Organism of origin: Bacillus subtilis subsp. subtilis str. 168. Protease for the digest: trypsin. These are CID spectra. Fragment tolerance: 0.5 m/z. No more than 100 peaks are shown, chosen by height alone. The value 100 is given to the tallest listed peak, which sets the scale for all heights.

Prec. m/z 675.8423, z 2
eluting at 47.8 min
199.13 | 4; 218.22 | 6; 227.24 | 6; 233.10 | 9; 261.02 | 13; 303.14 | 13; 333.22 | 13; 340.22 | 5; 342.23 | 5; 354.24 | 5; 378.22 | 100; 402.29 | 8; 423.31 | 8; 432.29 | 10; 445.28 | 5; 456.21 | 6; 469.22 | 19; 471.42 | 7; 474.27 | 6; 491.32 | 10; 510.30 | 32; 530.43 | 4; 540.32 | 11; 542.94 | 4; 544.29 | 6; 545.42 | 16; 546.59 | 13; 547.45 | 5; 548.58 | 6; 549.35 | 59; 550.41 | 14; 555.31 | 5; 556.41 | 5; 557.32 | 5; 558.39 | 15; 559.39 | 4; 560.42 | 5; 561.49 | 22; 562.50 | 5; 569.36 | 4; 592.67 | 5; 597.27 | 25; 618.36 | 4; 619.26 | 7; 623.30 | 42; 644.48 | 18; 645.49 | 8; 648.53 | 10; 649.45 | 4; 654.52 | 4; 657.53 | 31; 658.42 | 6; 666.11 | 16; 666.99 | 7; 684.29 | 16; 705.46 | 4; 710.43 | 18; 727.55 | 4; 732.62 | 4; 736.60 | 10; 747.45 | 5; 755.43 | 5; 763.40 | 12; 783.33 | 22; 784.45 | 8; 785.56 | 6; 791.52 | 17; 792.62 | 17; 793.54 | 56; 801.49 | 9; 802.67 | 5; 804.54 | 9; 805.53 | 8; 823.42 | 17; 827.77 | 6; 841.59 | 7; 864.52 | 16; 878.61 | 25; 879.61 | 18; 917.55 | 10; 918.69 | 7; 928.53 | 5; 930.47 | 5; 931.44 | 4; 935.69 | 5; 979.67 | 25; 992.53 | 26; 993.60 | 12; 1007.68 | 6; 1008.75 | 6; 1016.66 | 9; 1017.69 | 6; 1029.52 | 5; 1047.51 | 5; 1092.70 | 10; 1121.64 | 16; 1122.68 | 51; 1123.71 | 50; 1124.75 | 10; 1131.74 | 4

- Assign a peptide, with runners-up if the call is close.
  1) EEIDAGLLSFEK: 99%

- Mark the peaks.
  423.31 y3 | 510.30 y4 | 623.30 y5 | 736.60 y6 | 793.54 y7 | 864.52 y8 | 979.67 y9 | 1092.70 y10 | 558.39 b5 | 841.59 b8 | 928.53 b9 | 354.24 b3-18 | 469.22 b4-18 | 540.32 b5-18 | 597.27 b6-18 | 710.43 b7-18 | 823.42 b8-18 | 530.43 a5 | 559.39 b5 isotope